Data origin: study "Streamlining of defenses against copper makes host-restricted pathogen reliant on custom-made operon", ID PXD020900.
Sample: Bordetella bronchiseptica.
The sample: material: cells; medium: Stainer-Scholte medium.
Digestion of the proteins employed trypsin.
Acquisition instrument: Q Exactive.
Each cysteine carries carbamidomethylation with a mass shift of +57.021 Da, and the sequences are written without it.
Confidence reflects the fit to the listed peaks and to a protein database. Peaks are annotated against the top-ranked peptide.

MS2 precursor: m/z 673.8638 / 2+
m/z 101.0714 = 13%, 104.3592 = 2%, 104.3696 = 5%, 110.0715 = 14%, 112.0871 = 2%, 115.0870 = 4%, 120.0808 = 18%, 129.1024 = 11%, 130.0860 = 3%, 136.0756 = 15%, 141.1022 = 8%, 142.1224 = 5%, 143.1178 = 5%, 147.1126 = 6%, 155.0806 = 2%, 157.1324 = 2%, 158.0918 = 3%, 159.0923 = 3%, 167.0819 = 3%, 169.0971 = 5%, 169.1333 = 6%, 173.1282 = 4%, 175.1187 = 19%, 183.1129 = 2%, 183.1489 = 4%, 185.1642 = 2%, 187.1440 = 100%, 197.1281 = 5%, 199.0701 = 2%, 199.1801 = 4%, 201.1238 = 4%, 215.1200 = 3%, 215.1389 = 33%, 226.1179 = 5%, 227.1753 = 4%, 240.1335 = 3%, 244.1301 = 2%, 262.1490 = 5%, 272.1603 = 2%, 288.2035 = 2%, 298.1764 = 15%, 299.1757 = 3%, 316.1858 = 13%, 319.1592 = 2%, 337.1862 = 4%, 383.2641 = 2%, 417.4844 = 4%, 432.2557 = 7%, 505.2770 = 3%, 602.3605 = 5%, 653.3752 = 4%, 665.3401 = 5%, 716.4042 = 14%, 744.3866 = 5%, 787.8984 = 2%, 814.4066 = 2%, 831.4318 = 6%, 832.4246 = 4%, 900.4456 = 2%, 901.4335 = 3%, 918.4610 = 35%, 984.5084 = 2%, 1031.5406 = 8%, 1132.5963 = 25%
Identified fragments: 175.1187 (y1 +R), 262.1490 (y2 +S), 432.2557 (y4 +GL), 602.3605 (y6 +GI), 716.4042 (y7 +N), 831.4318 (y8 +D), 918.4610 (y9 +S), 1031.5406 (y10 +I), 1132.5963 (y11 +T), 215.1389 (b2 +TI), 316.1858 (b3 +T), 158.0918 (y1-NH3), 814.4066 (y8-NH3), 900.4456 (y9-H2O), 901.4335 (y9-NH3), 197.1281 (b2-H2O), 298.1764 (b3-H2O), 187.1440 (a2), 173.1282 (IS-CO internal), 183.1129 (IS-H2O internal), 201.1238 (IS internal), 112.0871 (imm. R-NH3)
First choice: TITISDNGIGLSR, probability 99%
Calculated mass: 1345.7201 Da; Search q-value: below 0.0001; Source protein: Chaperone protein HtpG (htpG, Q7WQ31); Organism: Bordetella bronchiseptica; Neutral mass: 1345.713 Da